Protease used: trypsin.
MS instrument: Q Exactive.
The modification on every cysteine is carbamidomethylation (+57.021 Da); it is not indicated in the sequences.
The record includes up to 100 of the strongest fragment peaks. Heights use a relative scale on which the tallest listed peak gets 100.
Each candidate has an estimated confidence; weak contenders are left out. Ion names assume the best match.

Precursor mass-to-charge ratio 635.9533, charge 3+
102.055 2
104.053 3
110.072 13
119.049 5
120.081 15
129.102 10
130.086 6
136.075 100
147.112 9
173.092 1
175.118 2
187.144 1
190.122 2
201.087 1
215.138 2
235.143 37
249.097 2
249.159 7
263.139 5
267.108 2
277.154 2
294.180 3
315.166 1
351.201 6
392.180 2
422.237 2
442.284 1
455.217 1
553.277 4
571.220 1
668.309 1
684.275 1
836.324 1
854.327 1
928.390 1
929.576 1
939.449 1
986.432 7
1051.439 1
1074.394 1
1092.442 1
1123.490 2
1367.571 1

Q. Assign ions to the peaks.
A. 147.112 y1+ | 294.180 y2+ | 351.201 y3+ | 422.237 y4+ | 553.277 y5+ | 668.309 y6+ | 986.432 y9+ | 1123.490 y10+ | 1367.571 y12+ | 684.275 y12++ | 263.139 b2+ | 129.102 y1-H2O+ | 130.086 y1-NH3+ | 277.154 y2-NH3+ | 235.143 a2+ | 249.097 internal EH-H2O | 267.108 internal EH | 392.180 internal YLD | 102.055 immonium E | 104.053 immonium M | 110.072 immonium H | 120.081 immonium F | 136.075 immonium Y

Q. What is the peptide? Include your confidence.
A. {"YVYLDEHGNFDMAGFK": "99%"}

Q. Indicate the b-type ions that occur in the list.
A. b2.

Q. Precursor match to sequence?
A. Since the calculated m/z is 635.9541, the error works out to -1.2 ppm.

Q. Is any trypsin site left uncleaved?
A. None present.

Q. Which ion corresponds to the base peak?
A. For m/z 136.075, the assignment is immonium Y: the immonium ion of tyrosine.